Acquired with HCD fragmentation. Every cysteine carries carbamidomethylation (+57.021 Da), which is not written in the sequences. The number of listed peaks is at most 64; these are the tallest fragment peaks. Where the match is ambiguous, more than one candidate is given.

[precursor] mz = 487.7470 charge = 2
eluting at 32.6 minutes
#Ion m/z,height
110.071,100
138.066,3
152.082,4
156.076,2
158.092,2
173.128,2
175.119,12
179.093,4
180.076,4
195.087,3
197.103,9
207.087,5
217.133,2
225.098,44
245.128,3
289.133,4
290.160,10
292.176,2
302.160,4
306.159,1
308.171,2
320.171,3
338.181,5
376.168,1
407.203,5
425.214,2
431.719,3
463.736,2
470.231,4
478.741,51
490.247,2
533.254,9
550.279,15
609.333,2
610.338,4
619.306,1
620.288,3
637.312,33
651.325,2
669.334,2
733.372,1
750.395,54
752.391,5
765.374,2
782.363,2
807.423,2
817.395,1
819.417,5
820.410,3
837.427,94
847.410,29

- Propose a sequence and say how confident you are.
  HSISPFMR (99%)

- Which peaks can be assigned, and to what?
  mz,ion
175.12,y1
306.16,y2
550.28,y4
637.31,y5
750.40,y6
837.43,y7
225.10,b2
338.18,b3
425.21,b4
669.33,b6
158.09,y1-NH3
289.13,y2-NH3
533.25,y4-NH3
619.31,y5-H2O
620.29,y5-NH3
733.37,y6-NH3
819.42,y7-H2O
207.09,b2-H2O
320.17,b3-H2O
407.20,b4-H2O
651.33,b6-H2O
782.36,b7-H2O
197.10,a2
478.74,precursor-H2O(2+)
217.13,int. PF-CO
245.13,int. PF
376.17,int. PFM
110.07,imm. H

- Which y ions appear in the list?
  y1, y2, y4, y5, y6 and y7.

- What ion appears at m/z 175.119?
  m/z: 175.119 | Ion: y1 | Description: the last residue (R), charge 1+

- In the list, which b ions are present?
  b2, b3, b4 and b6.

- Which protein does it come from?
  Sulfotransferase 1A1 (SULT1A1, P50225), residues 250 to 257; it is shared, with other genes numbering 5.